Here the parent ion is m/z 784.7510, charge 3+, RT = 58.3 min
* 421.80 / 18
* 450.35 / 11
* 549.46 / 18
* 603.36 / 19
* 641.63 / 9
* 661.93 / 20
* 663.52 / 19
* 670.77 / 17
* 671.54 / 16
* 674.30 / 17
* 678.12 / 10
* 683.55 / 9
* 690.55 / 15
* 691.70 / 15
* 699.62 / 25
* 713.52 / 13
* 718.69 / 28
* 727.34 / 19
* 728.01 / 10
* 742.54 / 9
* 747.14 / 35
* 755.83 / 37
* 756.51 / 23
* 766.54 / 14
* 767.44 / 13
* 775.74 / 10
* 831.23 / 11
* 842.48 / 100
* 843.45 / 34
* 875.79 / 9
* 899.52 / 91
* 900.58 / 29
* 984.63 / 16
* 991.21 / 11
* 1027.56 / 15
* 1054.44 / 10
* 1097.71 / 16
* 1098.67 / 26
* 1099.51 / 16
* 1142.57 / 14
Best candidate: IEVGKENTIIIDGAGPAADIEAR
Confidence: fairly confident, 90%
Precursor mass error: -0.9 ppm | Intensity explained: 62% | Bond coverage: 8 of 22 | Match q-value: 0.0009 | Observed mass: 2351.231 Da
Peak identities:
* 421.80 / 18 y8++
* 450.35 / 11 y9++
* 549.46 / 18 b10++
* 603.36 / 19 y5
* 641.63 / 9 ?
* 661.93 / 20 ?
* 663.52 / 19 b12++
* 670.77 / 17 ?
* 671.54 / 16 ?
* 674.30 / 17 y6
* 678.12 / 10 ?
* 683.55 / 9 ?
* 690.55 / 15 ?
* 691.70 / 15 ?
* 699.62 / 25 ?
* 713.52 / 13 ?
* 718.69 / 28 ?
* 727.34 / 19 b14++ or y7-H2O
* 728.01 / 10 ?
* 742.54 / 9 ?
* 747.14 / 35 y22+++ or b15-H2O++
* 755.83 / 37 b15++
* 756.51 / 23 ?
* 766.54 / 14 ?
* 767.44 / 13 ?
* 775.74 / 10 ?
* 831.23 / 11 b17-H2O++
* 842.48 / 100 y8
* 843.45 / 34 y8 13C
* 875.79 / 9 b18++
* 899.52 / 91 y9
* 900.58 / 29 y9 13C
* 984.63 / 16 b9
* 991.21 / 11 ?
* 1027.56 / 15 y11
* 1054.44 / 10 ?
* 1097.71 / 16 b10
* 1098.67 / 26 ?
* 1099.51 / 16 ?
* 1142.57 / 14 y12

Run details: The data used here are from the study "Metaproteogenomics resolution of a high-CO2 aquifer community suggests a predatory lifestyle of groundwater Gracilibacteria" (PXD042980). Metaproteogenomics of a high-CO2 cold-water geyser groundwater community enriched in Gracilibacteria, sampled over a 12-day time series. Groundwater was sequentially filtered onto 0.2-µm and 0.1-µm filters; metaproteomes were measured for a time series of 0.2-µm filters, pooled size fractions and a bulk 0.1-µm filter to infer Gracilibacteria lifestyle from expressed proteins. Experimental condition: organism: groundwater microbial community; material: filtered groundwater biomass; setting: high-CO2 cold-water geyser groundwater; extract: SDS protein extract, in-gel tryptic digest. Digestion: trypsin. MS/MS on LTQ Orbitrap Elite, fragmentation by CID. Fragment masses are of low resolution, good to about 0.5 m/z.